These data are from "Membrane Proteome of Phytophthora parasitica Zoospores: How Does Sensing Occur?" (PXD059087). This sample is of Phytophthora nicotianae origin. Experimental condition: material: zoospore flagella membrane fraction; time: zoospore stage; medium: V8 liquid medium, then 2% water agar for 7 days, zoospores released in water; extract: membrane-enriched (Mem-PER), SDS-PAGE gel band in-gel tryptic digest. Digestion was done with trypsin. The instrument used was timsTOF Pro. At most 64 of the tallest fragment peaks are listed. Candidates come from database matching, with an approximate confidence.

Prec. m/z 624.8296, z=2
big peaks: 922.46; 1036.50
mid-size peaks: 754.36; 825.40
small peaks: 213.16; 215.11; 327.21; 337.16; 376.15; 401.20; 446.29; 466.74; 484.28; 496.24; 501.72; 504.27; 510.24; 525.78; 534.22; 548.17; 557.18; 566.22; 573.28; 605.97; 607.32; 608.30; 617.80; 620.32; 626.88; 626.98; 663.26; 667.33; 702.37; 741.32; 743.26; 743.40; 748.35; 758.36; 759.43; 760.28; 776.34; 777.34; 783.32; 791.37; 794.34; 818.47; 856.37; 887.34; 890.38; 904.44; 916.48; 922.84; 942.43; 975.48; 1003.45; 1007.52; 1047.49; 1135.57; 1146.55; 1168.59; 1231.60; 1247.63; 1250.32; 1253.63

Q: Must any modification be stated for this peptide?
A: Modifications to report: none.

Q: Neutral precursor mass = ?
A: Mass (neutral) 1247.645 Da, computed as (m/z − 1.00728) × 2.

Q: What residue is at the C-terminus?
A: Lysine, i.e. K.

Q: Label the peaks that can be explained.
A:
213.16,b(2)
504.27,y(4)
510.24,y(9)-NH3++
534.22,internal PASYD
667.33,y(5)
754.36,y(6)
825.40,y(7)
904.44,y(8)-H2O
922.46,y(8)
1036.50,y(9)
1135.57,y(10)

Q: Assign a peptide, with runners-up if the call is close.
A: LVNPASYDEIK
Probability: 0.99